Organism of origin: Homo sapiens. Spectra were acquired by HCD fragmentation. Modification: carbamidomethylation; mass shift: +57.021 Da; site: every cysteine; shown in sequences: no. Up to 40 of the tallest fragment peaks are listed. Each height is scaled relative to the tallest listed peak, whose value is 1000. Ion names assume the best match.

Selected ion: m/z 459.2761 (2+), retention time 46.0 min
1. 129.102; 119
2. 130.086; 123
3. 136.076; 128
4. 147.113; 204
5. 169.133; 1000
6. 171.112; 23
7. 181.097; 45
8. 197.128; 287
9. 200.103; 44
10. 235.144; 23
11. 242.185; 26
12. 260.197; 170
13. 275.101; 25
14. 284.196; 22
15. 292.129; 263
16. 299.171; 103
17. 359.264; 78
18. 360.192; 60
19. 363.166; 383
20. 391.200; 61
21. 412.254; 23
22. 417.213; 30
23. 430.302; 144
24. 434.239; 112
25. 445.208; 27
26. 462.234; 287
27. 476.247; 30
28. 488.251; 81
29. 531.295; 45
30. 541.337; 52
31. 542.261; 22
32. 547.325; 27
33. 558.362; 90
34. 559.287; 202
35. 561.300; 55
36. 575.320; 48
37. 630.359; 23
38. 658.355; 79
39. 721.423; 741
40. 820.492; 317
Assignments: 147.113 [y1 +K], 260.197 [y2 +I], 359.264 [y3 +V], 430.302 [y4 +A], 558.362 [y5 +Q], 721.423 [y6 +Y], 820.492 [y7 +V], 197.128 [b2 +PV], 360.192 [b3 +Y], 488.251 [b4 +Q], 559.287 [b5 +A], 658.355 [b6 +V], 129.102 [y1-H2O], 130.086 [y1-NH3], 242.185 [y2-H2O], 541.337 [y5-NH3], 542.261 [b5-NH3], 169.133 [a2], 531.295 [a5], 630.359 [a6], 171.112 [internal-AV], 200.103 [internal-QA], 284.196 [internal-AVI], 292.129 [internal-YQ], 299.171 [internal-QAV], 363.166 [internal-YQA], 391.200 [internal-VYQ], 412.254 [internal-QAVI], 462.234 [internal-VYQA], 136.076 [imm(Y)]
Proposed sequence: PVYQAVIK
Assignment confidence: very strong, 99%
Next best: none in contention
Chemical formula: C44H72N10O11; Calculated mass: 916.5382 Da; Intensity explained: 93%; Bonds covered: 7 of 7; Protein: LIM domain-binding protein 3 (LDB3, O75112); Taxon: Homo sapiens; Order not fixed by the main ion series: none